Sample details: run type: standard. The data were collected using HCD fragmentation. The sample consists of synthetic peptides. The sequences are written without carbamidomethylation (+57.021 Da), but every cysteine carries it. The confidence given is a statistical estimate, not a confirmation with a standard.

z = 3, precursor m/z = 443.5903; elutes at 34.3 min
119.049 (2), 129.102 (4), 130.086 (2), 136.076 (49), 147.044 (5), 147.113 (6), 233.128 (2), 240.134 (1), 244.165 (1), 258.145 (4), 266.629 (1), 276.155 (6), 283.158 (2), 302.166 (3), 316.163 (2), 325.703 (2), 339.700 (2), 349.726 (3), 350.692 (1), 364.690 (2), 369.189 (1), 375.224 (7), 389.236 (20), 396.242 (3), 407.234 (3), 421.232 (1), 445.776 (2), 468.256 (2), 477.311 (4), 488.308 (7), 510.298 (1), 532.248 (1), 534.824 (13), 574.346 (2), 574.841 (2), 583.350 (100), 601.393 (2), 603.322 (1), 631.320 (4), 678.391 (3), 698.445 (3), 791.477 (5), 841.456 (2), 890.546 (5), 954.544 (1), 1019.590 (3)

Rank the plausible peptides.
YPDRVPLIVEK
Match confidence: 0.99

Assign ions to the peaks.
147.11 is y1, 276.16 is y2, 375.22 is y3, 488.31 is y4, 601.39 is y5, 698.45 is y6, 349.73 is y6++, 477.31 is y8++, 534.82 is y9++, 583.35 is y10++, 389.24 is y10+++, 532.25 is b4, 266.63 is b4++, 631.32 is b5, 316.16 is b5++, 364.69 is b6++, 841.46 is b7, 421.23 is b7++, 954.54 is b8, 129.10 is y1-H2O, 130.09 is y1-NH3, 258.15 is y2-H2O, 574.35 is y10-H2O++, 574.84 is y10-NH3++, 233.13 is a2, 603.32 is a5, 369.19 is int PDR, 468.26 is int PDRV, 678.39 is int PDRVPL, 136.08 is imm Y